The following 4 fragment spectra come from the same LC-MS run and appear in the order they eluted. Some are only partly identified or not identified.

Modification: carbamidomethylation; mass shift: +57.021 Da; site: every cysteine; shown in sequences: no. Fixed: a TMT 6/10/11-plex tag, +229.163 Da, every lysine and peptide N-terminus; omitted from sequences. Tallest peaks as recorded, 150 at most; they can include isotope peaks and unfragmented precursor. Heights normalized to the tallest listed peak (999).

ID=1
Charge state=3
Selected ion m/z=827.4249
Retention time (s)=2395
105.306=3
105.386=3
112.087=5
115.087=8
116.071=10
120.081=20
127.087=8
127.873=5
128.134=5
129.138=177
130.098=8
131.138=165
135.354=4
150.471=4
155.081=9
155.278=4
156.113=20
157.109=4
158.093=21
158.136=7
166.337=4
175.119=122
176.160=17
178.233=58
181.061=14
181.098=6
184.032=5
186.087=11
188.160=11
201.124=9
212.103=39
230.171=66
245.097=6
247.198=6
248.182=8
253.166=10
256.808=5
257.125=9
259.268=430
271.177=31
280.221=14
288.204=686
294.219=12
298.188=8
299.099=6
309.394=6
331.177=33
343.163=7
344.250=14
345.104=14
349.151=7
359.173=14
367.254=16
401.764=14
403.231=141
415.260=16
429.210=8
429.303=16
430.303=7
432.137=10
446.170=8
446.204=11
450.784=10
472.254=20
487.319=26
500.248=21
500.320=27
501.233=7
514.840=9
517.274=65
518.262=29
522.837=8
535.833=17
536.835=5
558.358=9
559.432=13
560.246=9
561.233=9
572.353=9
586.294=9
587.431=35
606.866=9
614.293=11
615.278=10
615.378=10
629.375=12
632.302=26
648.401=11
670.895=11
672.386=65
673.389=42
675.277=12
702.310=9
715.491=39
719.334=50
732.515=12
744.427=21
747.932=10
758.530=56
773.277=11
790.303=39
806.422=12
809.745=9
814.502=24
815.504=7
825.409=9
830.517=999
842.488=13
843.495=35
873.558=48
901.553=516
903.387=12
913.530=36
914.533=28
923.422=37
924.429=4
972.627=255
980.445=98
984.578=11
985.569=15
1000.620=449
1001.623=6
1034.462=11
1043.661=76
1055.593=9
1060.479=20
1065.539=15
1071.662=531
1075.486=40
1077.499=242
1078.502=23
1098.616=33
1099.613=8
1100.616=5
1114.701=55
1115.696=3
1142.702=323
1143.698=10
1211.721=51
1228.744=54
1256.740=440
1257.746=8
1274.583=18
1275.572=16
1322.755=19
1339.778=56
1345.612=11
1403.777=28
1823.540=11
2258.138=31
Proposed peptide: KQDAVAANM[Oxidation]PGGFSN[Deamidated]NDIR
Estimated confidence: more likely than not
Could also be: KQDAVAANM[Oxidation]PGGFSNN[Deamidated]DIR - less likely
Taxon: Bacillus subtilis
What each peak is, taking the likeliest candidate: 175.119: y_1; 288.204: y_2; 403.231: y_3; 517.274: y_4; 632.302: y_5; 719.334: y_6; 923.422: y_8; 980.445: y_9; 1077.499: y_10; 587.431: b_1; 294.219: b_1 2+; 715.491: b_2; 830.517: b_3; 901.553: b_4; 1000.620: b_5; 1071.662: b_6; 1142.702: b_7; 1256.740: b_8; 1403.777: b_9; 157.109: y_1-H2O; 158.093: y_1-NH3; 271.177: y_2-NH3; 500.248: y_4-NH3; 614.293: y_5-H2O; 615.278: y_5-NH3; 702.310: y_6-NH3; 1060.479: y_10-NH3; 1274.583: y_12-CH4SO; 1345.612: y_13-CH4SO; 1339.778: b_9-CH4SO; 559.432: a_1; 873.558: a_4; 972.627: a_5; 1043.661: a_6; 1114.701: a_7; 1228.744: a_8; 127.087: int PG-CO; 155.081: int PG; 186.087: int AN; 212.103: int PGG; 245.097: int M[Oxidation]P; 257.125: int AAN; 343.163: int NDI; 345.104: int N[Deamidated]ND; 349.151: int GGFS; 359.173: int PGGF; 432.137: int SN[Deamidated]ND; 446.204: int PGGFS; 561.233: int PGGFSN[Deamidated]; 112.087: imm. R-NH3; 120.081: imm. F; 230.171: intact tag; 128.134: reporter ion; 129.138: reporter ion; 131.138: reporter ion; 924.429: y_8 M+1; 1001.623: b_5 M+1; 1078.502: y_10 M+1; 1115.696: a_7 M+1; 1143.698: b_7 M+1; 1257.746: b_8 M+1

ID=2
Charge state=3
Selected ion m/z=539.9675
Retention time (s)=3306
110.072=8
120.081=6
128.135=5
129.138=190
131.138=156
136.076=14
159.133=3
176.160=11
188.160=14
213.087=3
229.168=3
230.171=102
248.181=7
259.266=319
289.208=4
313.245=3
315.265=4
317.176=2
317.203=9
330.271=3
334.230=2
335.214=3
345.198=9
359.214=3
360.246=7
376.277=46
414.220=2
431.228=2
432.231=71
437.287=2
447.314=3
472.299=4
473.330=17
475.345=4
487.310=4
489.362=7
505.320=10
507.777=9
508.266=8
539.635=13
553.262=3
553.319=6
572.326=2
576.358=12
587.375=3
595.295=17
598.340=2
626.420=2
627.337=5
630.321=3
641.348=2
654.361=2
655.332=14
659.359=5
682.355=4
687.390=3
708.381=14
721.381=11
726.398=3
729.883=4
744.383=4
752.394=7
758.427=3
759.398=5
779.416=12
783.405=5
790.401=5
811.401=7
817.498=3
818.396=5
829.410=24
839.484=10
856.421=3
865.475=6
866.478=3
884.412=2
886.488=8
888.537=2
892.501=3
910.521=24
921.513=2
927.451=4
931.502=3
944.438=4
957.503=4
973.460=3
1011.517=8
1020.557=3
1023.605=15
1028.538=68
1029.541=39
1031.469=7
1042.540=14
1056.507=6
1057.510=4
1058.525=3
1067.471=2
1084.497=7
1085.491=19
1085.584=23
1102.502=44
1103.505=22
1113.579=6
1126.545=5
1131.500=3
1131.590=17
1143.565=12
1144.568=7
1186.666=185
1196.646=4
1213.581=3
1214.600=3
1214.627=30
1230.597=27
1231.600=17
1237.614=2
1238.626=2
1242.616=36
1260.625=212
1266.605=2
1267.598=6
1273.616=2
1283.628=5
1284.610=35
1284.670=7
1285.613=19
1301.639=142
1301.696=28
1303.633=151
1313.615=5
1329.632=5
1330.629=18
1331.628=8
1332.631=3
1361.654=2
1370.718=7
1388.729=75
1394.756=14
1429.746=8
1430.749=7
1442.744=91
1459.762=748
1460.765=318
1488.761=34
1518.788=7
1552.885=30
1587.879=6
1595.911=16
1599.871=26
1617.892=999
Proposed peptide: unassigned

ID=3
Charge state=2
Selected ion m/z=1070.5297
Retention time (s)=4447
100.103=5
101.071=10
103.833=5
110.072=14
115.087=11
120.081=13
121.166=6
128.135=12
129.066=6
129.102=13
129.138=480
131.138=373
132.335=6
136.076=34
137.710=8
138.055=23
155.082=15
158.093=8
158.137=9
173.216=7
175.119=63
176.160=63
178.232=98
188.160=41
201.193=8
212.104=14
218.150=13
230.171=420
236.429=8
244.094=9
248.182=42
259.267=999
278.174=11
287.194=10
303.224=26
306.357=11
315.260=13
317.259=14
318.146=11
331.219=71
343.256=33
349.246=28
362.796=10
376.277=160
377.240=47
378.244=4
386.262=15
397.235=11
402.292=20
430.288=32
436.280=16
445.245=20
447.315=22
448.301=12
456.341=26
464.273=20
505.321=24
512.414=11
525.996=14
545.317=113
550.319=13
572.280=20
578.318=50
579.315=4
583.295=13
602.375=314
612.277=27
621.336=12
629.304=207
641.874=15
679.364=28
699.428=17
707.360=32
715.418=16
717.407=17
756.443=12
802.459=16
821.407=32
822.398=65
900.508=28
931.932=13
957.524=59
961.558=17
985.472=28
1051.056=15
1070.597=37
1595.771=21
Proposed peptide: FSNENYYQFDPEK with an M+1 precursor
Estimated confidence: almost certain
Could also be: none found
Calculated mass: 2138.0362 Da | Bond coverage: 9 of 12 | Taxon: Bacillus subtilis | Residues the ladder does not order: Y6-F9
What each peak is: 376.277: y_1; 505.321: y_2; 602.375: y_3; 717.407: y_4; 377.240: b_1; 464.273: b_2; 578.318: b_3; 707.360: b_4; 821.407: b_5; 349.246: a_1; 436.280: a_2; 550.319: a_3; 679.364: a_4; 101.071: imm. Q; 120.081: imm. F; 136.076: imm. Y; 230.171: intact tag; 128.135: reporter ion; 129.138: reporter ion; 131.138: reporter ion; 378.244: b_1 M+1

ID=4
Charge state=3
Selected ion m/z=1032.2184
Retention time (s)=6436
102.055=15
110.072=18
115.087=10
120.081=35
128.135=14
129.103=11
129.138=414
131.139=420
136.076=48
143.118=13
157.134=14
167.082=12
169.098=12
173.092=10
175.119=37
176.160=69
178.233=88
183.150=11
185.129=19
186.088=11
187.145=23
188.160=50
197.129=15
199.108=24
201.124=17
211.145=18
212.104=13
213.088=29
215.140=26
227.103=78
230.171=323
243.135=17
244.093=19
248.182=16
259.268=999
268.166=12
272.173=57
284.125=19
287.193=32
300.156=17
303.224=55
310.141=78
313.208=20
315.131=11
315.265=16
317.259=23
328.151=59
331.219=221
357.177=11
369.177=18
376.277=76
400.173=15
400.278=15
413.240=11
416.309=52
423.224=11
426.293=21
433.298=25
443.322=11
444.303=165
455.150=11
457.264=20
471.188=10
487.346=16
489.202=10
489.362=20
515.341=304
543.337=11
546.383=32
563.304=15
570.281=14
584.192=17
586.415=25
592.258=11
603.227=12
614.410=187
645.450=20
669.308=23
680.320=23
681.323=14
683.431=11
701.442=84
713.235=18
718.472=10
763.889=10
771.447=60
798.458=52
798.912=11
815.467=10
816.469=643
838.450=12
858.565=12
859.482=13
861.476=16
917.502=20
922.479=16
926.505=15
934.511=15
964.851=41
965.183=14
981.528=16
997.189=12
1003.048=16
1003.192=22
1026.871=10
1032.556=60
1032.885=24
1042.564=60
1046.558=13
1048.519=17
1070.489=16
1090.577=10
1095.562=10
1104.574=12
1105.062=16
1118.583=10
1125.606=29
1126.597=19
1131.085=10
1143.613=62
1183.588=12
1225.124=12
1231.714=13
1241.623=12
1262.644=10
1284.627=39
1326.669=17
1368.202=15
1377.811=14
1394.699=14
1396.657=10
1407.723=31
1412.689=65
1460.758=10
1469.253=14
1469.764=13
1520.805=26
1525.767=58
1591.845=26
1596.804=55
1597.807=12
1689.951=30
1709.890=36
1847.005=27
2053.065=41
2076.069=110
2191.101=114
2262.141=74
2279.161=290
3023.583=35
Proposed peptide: TIAVSDPETIELAIQTLKEENDNA with a sodium ion in place of a proton (+21.982 Da); the site is not settled
Estimated confidence: highly likely
Could also be: none found
Taxon: Bacillus subtilis
What each peak is: 455.150: y_4; 584.192: y_5; 713.235: y_6; 1070.489: y_7; 1183.588: y_8; 1284.627: y_9; 1412.689: y_10; 1525.767: y_11; 1596.804: y_12; 798.912: y_12 2+; 1709.890: y_13; 2053.065: y_16; 2279.161: y_18; 331.219: b_1; 444.303: b_2; 515.341: b_3; 614.410: b_4; 701.442: b_5; 816.469: b_6; 1042.564: b_8; 1143.613: b_9; 186.088: y_2-H2O; 2262.141: y_18-NH3; 1131.085: y_18-H2O 2+; 426.293: b_2-H2O; 683.431: b_5-H2O; 798.458: b_6-H2O; 1125.606: b_9-H2O; 303.224: a_1; 416.309: a_2; 487.346: a_3; 586.415: a_4; 157.134: int IA-CO; 185.129: int IA; 187.145: int TI-CO; 197.129: int TI-H2O; 199.108: int PE-CO; 213.088: int DP; 215.140: int TI; 227.103: int PE; 243.135: int IE; 244.093: int EN; 310.141: int PET-H2O; 328.151: int PET; 457.264: int TIEL; 570.281: int PETIE; 102.055: imm. E; 230.171: intact tag; 128.135: reporter ion; 129.138: reporter ion; 131.139: reporter ion; 1597.807: y_12 M+1

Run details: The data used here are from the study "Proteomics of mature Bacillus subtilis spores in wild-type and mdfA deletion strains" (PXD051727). Organism: Bacillus subtilis PY79. Sample conditions: strain: PY79; material: mature spores; extract: high pH reversed-phase peptide fraction; fraction: 3. Digestion protease: trypsin. The measurements were made on Orbitrap Fusion.